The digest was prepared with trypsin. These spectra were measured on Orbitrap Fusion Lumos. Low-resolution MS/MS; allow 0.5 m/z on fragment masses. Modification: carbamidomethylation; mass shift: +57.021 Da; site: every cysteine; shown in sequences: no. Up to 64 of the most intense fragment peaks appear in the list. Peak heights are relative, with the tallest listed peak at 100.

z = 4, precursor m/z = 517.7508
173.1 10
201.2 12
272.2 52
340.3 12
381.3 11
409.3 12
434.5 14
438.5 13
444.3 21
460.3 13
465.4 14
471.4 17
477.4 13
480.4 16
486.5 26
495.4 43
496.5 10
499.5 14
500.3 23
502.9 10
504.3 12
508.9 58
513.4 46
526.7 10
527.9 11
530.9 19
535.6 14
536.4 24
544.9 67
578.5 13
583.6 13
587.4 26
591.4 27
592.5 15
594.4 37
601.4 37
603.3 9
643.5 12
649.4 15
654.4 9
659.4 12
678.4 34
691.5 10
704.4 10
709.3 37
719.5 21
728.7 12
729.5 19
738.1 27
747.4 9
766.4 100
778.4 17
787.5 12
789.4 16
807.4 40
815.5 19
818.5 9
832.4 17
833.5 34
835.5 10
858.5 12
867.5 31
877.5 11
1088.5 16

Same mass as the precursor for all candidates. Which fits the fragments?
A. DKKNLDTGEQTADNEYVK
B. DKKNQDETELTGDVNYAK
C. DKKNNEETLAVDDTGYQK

B, sequence DKKNQDETELTGDVNYAK. Matches among the b and y ions: 6 for A, 16 for B and 10 for C.

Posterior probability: 99%
What each peak is: 201.2 [y2-NH3+]; 381.3 [y3+]; 480.4 [b8++]; 486.5 [b4+ or b13-H2O+++]; 495.4 [y4+]; 496.5 [y4+ 13C]; 513.4 [precursor-H2O++++]; 544.9 [b9++]; 594.4 [y5+]; 601.4 [b10++]; 709.3 [y6+]; 738.1 [b13++]; 766.4 [y7+]; 787.5 [b14++]; 858.5 [b7+]; 867.5 [y8+]; 1088.5 [b9+]